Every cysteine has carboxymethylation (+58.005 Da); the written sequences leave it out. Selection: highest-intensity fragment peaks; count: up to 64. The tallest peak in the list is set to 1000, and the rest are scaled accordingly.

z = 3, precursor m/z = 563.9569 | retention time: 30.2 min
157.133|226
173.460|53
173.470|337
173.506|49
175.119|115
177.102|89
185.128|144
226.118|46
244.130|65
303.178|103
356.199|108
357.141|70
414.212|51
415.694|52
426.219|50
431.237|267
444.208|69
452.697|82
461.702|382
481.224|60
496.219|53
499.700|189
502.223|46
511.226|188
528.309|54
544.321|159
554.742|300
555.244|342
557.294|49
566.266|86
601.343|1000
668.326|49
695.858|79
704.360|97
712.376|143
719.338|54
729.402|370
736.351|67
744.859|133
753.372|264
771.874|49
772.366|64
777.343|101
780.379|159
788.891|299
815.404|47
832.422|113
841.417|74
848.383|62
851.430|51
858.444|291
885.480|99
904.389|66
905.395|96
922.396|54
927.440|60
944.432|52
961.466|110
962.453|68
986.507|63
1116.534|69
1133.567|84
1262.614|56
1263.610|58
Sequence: LADKEFQEQGLQQR - 99%
Modifications: none | Molecular formula: C72H116N22O25 | Calculated mass: 1688.8482 Da | Error: +0.4 ppm | Explained intensity: 56% | Cleavages seen: 13 of 13 | Precursor neutral mass: 1688.849 Da | Residues whose order the peaks leave open: none
Peak assignments:
| m/z | ion |
|---|---|
| 175.119 | y1 +R |
| 303.178 | y2 +Q |
| 431.237 | y3 +Q |
| 544.321 | y4 +L |
| 601.343 | y5 +G |
| 729.402 | y6 +Q |
| 858.444 | y7 +E |
| 986.507 | y8 +Q |
| 1133.567 | y9 +F |
| 1262.614 | y10 +E |
| 695.858 | y11²⁺ +K |
| 753.372 | y12²⁺ +D |
| 788.891 | y13²⁺ +A |
| 185.128 | b2 +LA |
| 557.294 | b5 +DKE |
| 704.360 | b6 +F |
| 832.422 | b7 +Q |
| 961.466 | b8 +E |
| 414.212 | y3-NH3 |
| 712.376 | y6-NH3 |
| 841.417 | y7-NH3 |
| 744.859 | y12-NH3²⁺ |
| 780.379 | y13-NH3²⁺ |
| 944.432 | b8-NH3 |
| 157.133 | a2 |
| 244.130 | int. DK |
| 444.208 | int. ADKE |
| 1263.610 | y10+i |

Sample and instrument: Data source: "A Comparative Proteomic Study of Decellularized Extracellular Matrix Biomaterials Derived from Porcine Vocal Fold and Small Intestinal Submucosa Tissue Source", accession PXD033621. Source species: Sus scrofa. Sample details: material: vocal fold; treatment: decellularized. The sample was digested using trypsin. Measurements were performed with Orbitrap Fusion as the instrument.